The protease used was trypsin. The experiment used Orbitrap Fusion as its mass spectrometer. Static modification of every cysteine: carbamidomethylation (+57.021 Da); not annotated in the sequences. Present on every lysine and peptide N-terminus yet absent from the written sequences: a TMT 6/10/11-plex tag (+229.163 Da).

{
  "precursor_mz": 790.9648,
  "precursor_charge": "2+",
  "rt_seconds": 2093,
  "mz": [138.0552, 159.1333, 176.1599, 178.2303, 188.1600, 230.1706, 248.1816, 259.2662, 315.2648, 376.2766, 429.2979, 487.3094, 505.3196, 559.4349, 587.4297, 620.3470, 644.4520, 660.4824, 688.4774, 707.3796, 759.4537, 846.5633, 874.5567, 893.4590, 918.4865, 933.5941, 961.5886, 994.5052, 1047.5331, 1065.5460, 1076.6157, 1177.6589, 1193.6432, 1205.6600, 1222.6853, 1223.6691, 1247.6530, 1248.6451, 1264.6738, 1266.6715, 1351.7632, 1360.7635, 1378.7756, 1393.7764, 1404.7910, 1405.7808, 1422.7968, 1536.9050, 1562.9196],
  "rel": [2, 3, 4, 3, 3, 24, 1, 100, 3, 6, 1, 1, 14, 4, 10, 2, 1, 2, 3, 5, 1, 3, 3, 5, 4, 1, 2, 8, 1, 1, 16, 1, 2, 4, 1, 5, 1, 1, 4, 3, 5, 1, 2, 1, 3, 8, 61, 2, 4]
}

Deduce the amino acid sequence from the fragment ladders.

Charge 2+ and m/z 790.9648 put the neutral mass of the precursor at 1579.915 Da.

y ions, from the C-terminus, starting at water plus a proton (19.018):
y1 376.2766: +357.2588 = K(+229.16)
y2 505.3196: +129.0430 = E
y3 620.3470: +115.0274 = D
y4 707.3796: +87.0326 = S
y5 893.4590: +186.0794 = W
y6 994.5052: +101.0462 = T
Whole peptide (MH+) minus the last y ion: 586.42 = K(+229.16) with the terminal +229.16

From a start of one proton (1.007), the b ions read from the N-terminal end:
b1 587.4297: +586.4224 = K(+229.16) with the terminal +229.16
b2 688.4774: +101.0477 = T
b3 874.5567: +186.0793 = W
b4 961.5886: +87.0319 = S
b5 1076.6157: +115.0271 = D
b6 1205.6600: +129.0443 = E
Going from the last b ion to the whole peptide (MH+ minus water): 357.25 = K(+229.16)

The sequence assigned to this spectrum is KTWSDEK, and its computed mass is 1579.918 Da.

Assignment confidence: 99%
Assignments: 230.1706 whole tag, 376.2766 y1, 487.3094 y2-H2O, 505.3196 y2, 559.4349 a1, 587.4297 b1, 620.3470 y3, 660.4824 a2, 688.4774 b2, 707.3796 y4, 846.5633 a3, 874.5567 b3, 893.4590 y5, 933.5941 a4, 961.5886 b4, 994.5052 y6, 1076.6157 b5, 1177.6589 a6, 1205.6600 b6